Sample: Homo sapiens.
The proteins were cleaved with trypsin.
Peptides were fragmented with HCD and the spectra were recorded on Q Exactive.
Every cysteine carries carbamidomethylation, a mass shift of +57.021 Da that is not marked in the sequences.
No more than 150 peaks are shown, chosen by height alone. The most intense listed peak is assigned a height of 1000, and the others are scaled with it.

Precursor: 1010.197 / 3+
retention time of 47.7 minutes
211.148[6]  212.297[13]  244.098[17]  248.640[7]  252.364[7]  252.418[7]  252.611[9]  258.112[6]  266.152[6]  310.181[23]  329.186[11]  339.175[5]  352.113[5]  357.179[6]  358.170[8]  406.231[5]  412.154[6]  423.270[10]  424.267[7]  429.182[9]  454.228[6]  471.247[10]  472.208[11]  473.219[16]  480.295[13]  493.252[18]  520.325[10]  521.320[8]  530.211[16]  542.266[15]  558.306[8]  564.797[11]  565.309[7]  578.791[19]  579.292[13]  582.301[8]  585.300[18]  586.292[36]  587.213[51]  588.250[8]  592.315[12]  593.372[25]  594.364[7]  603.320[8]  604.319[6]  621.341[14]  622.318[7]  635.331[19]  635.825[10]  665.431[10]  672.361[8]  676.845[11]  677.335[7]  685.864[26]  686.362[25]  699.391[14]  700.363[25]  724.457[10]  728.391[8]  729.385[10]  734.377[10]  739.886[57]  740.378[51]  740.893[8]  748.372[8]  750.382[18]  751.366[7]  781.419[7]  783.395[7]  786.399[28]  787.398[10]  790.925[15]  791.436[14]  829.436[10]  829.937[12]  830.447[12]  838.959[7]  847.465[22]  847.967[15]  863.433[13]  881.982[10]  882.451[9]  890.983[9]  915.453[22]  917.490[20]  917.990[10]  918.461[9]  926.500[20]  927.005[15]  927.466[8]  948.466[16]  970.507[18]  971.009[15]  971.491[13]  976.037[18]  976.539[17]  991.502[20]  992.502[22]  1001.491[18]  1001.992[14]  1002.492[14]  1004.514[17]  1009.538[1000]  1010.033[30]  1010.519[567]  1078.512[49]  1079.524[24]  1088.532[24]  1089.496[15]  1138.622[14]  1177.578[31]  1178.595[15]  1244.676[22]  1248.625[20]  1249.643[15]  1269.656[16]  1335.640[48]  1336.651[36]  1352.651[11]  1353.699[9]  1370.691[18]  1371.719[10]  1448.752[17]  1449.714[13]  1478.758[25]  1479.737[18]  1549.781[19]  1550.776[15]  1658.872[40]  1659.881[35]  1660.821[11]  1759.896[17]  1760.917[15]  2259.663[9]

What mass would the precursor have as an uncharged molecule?
With 1.00728 as the proton mass, (m/z − 1.00728) × 3 = 3027.569 Da.

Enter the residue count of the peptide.
Peptide length = 28 residues.

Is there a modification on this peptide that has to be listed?
No, nothing to report.

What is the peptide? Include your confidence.
GADINAPDKHHITPLLSAVYEGHVSCVK, confident

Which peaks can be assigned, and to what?
y4 (493.252), y5 (592.315), y6 (729.385), y7 (786.399), y8 (915.453), y9 (1078.512), y10 (1177.578), y11 (1248.625), y12 (1335.640), y13 (1448.752), y14^2 (781.419), y15 (1658.872), y15^2 (829.937), y16 (1759.896), b3 (244.098), b4 (357.179), b6 (542.266), b11^2 (578.791), b12 (1269.656), b12^2 (635.331), b13 (1370.691), b13^2 (685.864), b14^2 (734.377), b15^2 (790.925), b16^2 (847.465), b17^2 (890.983), b18^2 (926.500), b19^2 (976.037), b4-H2O (339.175), b10-H2O (1001.491), b13-H2O^2 (676.845), b13-NH3^2 (677.335), b14-H2O (1449.714), b16-NH3^2 (838.959), b17-H2O^2 (881.982), b17-NH3^2 (882.451), b18-H2O^2 (917.490), a4 (329.186), precursor-NH3^3 (1004.514), internal-PDKHHI (728.391), b11^2 isotope (579.292), b13^2 isotope (686.362), y7 isotope (787.398), b16^2 isotope (847.967), b18-H2O^2 isotope (917.990), b18^2 isotope (927.005), b19^2 isotope (976.539), b10-H2O isotope (1002.492), y9 isotope (1079.524), y12 isotope (1336.651), y15 isotope (1659.881)

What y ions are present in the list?
y4, y5, y6, y7, y8, y9, y10, y11, y12, y13, y14, y15 and y16.

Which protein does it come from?
Myotrophin (MTPN, P58546), residues 58 to 85.

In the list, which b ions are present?
b3, b4, b6, b11, b12, b13, b14, b15, b16, b17, b18 and b19.